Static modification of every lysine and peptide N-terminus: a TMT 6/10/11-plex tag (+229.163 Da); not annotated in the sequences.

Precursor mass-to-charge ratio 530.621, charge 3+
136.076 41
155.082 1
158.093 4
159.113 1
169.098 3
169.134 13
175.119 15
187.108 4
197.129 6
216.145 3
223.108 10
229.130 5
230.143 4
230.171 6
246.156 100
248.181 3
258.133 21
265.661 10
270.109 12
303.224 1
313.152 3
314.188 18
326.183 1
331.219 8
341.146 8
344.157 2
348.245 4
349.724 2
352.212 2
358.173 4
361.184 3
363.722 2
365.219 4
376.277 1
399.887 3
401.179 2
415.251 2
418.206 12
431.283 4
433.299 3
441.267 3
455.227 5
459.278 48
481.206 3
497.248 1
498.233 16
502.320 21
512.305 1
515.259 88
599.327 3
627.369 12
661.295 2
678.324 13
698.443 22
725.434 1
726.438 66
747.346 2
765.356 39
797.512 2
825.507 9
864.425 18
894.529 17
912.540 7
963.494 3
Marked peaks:
ion	m/z
imm Y	136.08
internal PG	155.08
y_1-NH3	158.09
internal VS-CO	159.11
internal AP	169.10
internal PV-CO	169.13
y_1	175.12
internal VS	187.11
internal PV	197.13
y_2-NH3	229.13
cleaved tag	230.17
y_2	246.16
y_5²⁺	258.13
internal PGD	270.11
a_1	303.22
b_1	331.22
internal PGDA	341.15
y_3-NH3	344.16
y_3	361.18
y_4-NH3	401.18
y_4	418.21
a_2	431.28
b_2-H2O	441.27
b_2	459.28
y_5-H2O	497.25
y_5-NH3	498.23
a_3	502.32
b_3-H2O	512.31
y_5	515.26
b_4	627.37
y_6-NH3	661.30
y_6	678.32
a_5	698.44
b_5	726.44
y_7-H2O	747.35
y_7	765.36
a_6	797.51
b_6	825.51
y_8	864.43
b_7-H2O	894.53
b_7	912.54
y_9	963.49
Top candidate: TQAPVVSYPGDAR (very high)
Chemical formula: C67[13C]4H113N18[15N]O22; Bond coverage: 11 of 12; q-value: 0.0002; Neutral mass: 1588.841 Da; Residues whose order the peaks leave open: A3-P4

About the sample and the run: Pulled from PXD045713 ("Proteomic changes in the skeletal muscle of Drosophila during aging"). Species of origin: Drosophila melanogaster. Conditions of this sample: run type: fraction series; strain: w1118; material: thorax (skeletal muscle), male; mixed conditions: age 1 week and 8 weeks; fraction: 13. Cleavage enzyme: trypsin. Acquisition details: instrument Orbitrap Fusion, fragmentation HCD.